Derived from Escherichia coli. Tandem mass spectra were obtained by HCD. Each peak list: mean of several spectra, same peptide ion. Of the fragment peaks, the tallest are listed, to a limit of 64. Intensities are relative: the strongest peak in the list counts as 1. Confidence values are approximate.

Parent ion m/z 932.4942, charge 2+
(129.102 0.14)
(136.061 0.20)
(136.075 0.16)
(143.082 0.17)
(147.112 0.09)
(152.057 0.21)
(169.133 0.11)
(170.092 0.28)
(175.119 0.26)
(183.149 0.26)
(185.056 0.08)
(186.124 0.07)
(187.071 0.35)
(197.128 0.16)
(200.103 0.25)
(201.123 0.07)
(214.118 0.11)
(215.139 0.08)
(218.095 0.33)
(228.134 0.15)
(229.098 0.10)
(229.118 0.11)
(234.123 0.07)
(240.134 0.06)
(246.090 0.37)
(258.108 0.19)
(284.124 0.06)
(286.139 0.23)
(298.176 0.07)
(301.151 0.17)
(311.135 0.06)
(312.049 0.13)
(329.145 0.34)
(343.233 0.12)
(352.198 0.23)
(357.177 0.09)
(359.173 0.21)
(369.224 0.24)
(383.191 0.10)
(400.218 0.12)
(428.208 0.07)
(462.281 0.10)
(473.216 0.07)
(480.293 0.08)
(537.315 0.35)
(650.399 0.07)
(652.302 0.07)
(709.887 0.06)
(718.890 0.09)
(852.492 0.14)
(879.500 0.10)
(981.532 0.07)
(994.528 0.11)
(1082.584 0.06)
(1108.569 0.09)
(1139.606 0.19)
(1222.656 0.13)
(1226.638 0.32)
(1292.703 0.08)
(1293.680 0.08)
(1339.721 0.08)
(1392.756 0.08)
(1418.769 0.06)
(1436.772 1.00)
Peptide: AAGEVPLSGTETTLPAPPR, secure
Chemical formula: C81H134N22O28
Order not fixed by the main ion series: P15-A16
Labelled peaks:
ion	m/z
b2	143.082
VP-CO internal	169.133
y1	175.119
GE internal	187.071
VP internal	197.128
b3	200.103
LS internal	201.123
TL internal	215.139
EV internal	229.118
AGE internal	258.108
GEV internal	286.139
PLS internal	298.176
a4	301.151
b4-H2O	311.135
b4	329.145
y3-NH3	352.198
AGEV internal	357.177
y3	369.224
GEVP internal	383.191
y5	537.315
y6	650.399
y14-H2O(2+)	709.887
y14(2+)	718.890
y8	852.492
y9	981.532
y10	1082.584
y11	1139.606
y12	1226.638
y13	1339.721
y14-H2O	1418.769
y14	1436.772